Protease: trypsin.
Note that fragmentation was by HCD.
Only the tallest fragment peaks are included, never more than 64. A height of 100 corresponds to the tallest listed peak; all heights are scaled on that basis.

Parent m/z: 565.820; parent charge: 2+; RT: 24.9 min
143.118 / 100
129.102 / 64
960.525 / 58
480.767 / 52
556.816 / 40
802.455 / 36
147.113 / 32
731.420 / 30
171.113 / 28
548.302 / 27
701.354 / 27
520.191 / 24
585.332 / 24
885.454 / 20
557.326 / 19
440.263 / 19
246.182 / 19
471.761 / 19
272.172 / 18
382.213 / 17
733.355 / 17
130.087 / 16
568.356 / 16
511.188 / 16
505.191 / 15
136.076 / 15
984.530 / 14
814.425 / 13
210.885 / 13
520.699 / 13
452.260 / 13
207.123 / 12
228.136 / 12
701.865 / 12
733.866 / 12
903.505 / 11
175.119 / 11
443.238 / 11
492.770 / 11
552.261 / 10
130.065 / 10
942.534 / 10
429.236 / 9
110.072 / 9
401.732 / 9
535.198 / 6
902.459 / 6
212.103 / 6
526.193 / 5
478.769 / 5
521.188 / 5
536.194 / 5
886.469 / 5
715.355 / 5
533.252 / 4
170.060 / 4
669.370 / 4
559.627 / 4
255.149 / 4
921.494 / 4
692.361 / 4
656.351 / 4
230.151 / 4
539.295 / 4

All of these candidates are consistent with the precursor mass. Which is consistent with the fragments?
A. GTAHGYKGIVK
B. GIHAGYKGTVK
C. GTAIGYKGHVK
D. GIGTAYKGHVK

D
Matching the b and y ions to the spectrum gives 7 for A, 9 for B, 9 for C and 17 for D.

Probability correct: 0.99
Interpreted peaks: 147.113 is y1+, 246.182 is y2+, 440.263 is y4+, 568.356 is y5+, 731.420 is y6+, 802.455 is y7+, 401.732 is y7++, 903.505 is y8+, 452.260 is y8++, 960.525 is y9+, 480.767 is y9++, 171.113 is b2+, 228.136 is b3+, 885.454 is b9+, 443.238 is b9++, 984.530 is b10+, 492.770 is b10++, 129.102 is y1-H2O+, 130.087 is y1-NH3+, 886.469 is y8-NH3+, 471.761 is y9-H2O++, 382.213 is b5-H2O+, 143.118 is a2+, 556.816 is parent-H2O++, 110.072 is Imm-H, 136.076 is Imm-Y